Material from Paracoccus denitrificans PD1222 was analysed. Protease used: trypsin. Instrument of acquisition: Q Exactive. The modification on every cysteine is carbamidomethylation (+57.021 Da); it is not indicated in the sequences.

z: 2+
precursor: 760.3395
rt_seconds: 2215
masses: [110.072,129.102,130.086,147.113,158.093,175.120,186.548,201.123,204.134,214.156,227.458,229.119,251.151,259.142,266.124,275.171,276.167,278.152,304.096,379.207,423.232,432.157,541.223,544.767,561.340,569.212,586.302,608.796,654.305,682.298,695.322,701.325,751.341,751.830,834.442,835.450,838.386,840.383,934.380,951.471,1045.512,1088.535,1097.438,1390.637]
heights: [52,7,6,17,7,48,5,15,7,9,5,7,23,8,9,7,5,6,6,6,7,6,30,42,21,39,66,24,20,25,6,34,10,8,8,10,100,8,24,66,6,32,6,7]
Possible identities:
1. MGDGAHLHDYFTR (99%)
Modified residues: none
Chemical formula: C66H94N20O20S
Mass error: -1.9 ppm
Matched intensity: 82%
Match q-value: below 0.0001
Protein match: prephenate dehydrogenase (Pden_1408, A1B1W5)
Protein positions: 267-279
Organism: Paracoccus denitrificans
Neutral mass: 1518.664 Da
Labelled peaks: 110.072 -> immonium H; 158.093 -> y_1-NH3; 175.120 -> y_1; 251.151 -> internal HL; 259.142 -> y_2-NH3; 266.124 -> internal GAH; 276.167 -> y_2; 304.096 -> b_3; 379.207 -> internal GAHL; 423.232 -> y_3; 432.157 -> b_5; 541.223 -> a_6; 544.767 -> y_8++; 569.212 -> b_6; 586.302 -> y_4; 608.796 -> y_10++; 654.305 -> a_7; 682.298 -> b_7; 701.325 -> y_5; 751.341 -> precursor-H2O++; 751.830 -> precursor-NH3++; 838.386 -> y_6; 934.380 -> b_9; 951.471 -> y_7; 1088.535 -> y_8; 1097.438 -> b_10